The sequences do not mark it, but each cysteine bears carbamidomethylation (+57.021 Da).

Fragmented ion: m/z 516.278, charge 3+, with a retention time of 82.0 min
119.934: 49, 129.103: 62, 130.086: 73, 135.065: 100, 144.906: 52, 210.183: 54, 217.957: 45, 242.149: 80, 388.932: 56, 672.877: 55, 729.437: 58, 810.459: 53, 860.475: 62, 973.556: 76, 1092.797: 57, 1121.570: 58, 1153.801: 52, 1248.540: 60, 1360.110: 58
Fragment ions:
129.103,y1-H2O
130.086,y1-NH3
242.149,b2
729.437,y6
860.475,y7
973.556,y8
Top hit: IQMSNLMNQARLK
Probability correct: 0.90
Runners-up: none found
PTMs: none
Chemical formula: C64H115N21O19S2
Monoisotopic mass: 1545.8120 Da
Matched intensity: 35%
Bond coverage: 4 of 12
Source protein: V-type proton ATPase subunit E 1 (Atp6v1e1, P50518)
Neutral mass: 1545.812 Da
Order not fixed by the main ion series: I1-Q2, M3-N5, N8-K13

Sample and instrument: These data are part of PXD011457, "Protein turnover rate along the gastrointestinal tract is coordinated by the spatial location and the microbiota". Sample: Mus musculus. Conditions of this sample: fraction: SAX fraction pH 11. Digestion was done with trypsin. Acquired with HCD fragmentation.